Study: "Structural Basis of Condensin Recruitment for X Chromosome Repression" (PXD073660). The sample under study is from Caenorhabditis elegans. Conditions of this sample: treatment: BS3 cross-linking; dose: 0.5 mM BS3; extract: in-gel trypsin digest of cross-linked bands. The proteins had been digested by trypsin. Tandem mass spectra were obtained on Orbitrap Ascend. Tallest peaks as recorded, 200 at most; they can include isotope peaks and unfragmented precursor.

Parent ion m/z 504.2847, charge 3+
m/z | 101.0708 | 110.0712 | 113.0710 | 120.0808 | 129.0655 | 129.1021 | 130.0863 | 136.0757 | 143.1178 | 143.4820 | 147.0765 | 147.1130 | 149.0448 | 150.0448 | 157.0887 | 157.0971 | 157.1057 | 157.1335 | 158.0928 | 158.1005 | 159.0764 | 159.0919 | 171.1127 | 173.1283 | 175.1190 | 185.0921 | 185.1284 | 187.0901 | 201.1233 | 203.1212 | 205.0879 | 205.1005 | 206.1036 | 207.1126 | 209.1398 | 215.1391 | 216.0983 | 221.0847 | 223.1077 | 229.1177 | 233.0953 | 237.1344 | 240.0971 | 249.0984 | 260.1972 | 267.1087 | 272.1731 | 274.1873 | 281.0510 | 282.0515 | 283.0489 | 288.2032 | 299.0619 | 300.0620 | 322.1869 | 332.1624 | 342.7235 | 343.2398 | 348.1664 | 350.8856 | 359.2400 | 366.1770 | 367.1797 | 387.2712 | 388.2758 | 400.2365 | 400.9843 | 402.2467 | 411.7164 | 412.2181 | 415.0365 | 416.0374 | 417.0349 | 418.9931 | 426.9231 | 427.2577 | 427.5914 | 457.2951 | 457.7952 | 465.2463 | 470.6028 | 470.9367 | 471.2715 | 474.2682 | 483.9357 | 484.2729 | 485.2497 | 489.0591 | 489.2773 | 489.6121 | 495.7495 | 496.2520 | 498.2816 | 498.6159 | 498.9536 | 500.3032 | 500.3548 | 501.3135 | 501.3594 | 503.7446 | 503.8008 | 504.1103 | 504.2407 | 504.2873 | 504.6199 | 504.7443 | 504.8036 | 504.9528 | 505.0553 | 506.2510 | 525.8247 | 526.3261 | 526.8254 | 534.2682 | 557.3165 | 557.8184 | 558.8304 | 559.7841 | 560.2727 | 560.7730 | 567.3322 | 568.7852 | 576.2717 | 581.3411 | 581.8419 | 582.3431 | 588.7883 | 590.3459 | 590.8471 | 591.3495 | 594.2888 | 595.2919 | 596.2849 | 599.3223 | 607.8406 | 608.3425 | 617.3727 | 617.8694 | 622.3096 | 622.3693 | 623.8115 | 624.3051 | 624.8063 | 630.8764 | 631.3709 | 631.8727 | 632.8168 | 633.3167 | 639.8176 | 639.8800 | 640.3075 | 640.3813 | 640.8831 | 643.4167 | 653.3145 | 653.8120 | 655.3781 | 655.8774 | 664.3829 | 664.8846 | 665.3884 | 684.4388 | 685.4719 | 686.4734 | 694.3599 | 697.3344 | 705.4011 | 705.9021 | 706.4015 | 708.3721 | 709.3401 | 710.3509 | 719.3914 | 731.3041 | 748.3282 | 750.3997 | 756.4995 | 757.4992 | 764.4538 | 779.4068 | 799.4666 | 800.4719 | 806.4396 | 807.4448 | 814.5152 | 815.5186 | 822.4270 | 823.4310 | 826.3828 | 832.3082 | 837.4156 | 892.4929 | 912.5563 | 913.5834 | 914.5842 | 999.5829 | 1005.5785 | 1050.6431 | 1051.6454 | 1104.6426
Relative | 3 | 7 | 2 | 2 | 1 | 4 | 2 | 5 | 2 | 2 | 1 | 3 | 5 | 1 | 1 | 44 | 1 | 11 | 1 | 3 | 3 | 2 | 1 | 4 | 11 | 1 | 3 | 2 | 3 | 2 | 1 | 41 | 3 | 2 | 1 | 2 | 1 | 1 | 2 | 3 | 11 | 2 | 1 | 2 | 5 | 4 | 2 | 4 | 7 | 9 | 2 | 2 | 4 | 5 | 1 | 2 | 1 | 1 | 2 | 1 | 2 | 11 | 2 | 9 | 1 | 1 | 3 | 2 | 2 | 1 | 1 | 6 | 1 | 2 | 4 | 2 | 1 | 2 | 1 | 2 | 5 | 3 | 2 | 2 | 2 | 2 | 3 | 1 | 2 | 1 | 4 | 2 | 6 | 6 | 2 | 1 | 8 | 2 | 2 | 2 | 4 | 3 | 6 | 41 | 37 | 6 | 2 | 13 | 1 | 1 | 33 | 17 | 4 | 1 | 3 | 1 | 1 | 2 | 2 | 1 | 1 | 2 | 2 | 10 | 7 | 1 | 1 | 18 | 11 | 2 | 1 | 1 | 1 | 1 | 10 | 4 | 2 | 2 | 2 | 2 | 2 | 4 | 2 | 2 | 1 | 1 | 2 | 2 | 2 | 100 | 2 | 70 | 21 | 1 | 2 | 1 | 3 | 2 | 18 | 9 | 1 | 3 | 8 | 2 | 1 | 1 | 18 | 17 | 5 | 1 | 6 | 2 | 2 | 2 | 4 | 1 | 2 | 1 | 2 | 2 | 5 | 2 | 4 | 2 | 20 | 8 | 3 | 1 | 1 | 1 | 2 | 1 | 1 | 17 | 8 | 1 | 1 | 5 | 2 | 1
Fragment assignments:
- y1+, 175.1190
- y2+, 274.1873
- y3+, 387.2712
- y4+, 500.3548
- y5+, 685.4719
- y5++, 343.2398
- y6+, 814.5152
- y7+, 913.5834
- y7++, 457.2951
- y8+, 1050.6431
- y8++, 525.8247
- y9++, 590.3459
- y10++, 639.8800
- y10+++, 426.9231
- y11++, 705.4011
- y11+++, 470.6028
- b2+, 233.0953
- b3+, 332.1624
- b6+, 697.3344
- b7+, 826.3828
- b8++, 506.2510
- y9-H2O++, 581.3411
- y10-H2O++, 630.8764
- a2+, 205.1005
- precursor-H2O+++, 498.2816
- precursor+++, 504.2873
- VE-CO internal, 201.1233
- HV-CO internal, 209.1398
- VE internal, 229.1177
- HV internal, 237.1344
- EH-H2O internal, 249.0984
- EH internal, 267.1087
- VEH-H2O internal, 348.1664
- VEH internal, 366.1770
- VEHV internal, 465.2463
- imm. H, 110.0712
- a2+ isotope, 206.1036
- VEH internal isotope, 367.1797
- y3+ isotope, 388.2758
- y10+++ isotope, 427.2577
- y10+++ 2nd isotope, 427.5914
- y7++ isotope, 457.7952
- y11+++ isotope, 470.9367
- y11+++ 2nd isotope, 471.2715
- precursor-H2O+++ isotope, 498.6159
- precursor-H2O+++ 2nd isotope, 498.9536
- y4+ isotope, 501.3594
- precursor+++ isotope, 504.6199
- precursor+++ 2nd isotope, 504.9528
- y8++ isotope, 526.3261
- y8++ 2nd isotope, 526.8254
- y9-H2O++ isotope, 581.8419
- y9-H2O++ 2nd isotope, 582.3431
- y9++ isotope, 590.8471
- y9++ 2nd isotope, 591.3495
- y10++ isotope, 640.3813
- y10++ 2nd isotope, 640.8831
- y5+ isotope, 686.4734
- y11++ isotope, 705.9021
- y11++ 2nd isotope, 706.4015
- y6+ isotope, 815.5186
- y7+ isotope, 914.5842
- y8+ isotope, 1051.6454
Likeliest peptide: TMVEHVEK(cam)ILVR
Probability: 90%
Close rivals: none
Modified residues: carbamidomethylation on K8; Molecular formula: C66H115N19O19S; Theoretical neutral mass: 1509.8337 Da; Explained intensity: 63%; Bond coverage: 11 of 11; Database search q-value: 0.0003; Protein match: Condensin complex subunit capg-1 (capg-1, G5EFJ4); Precursor neutral mass: 1509.832 Da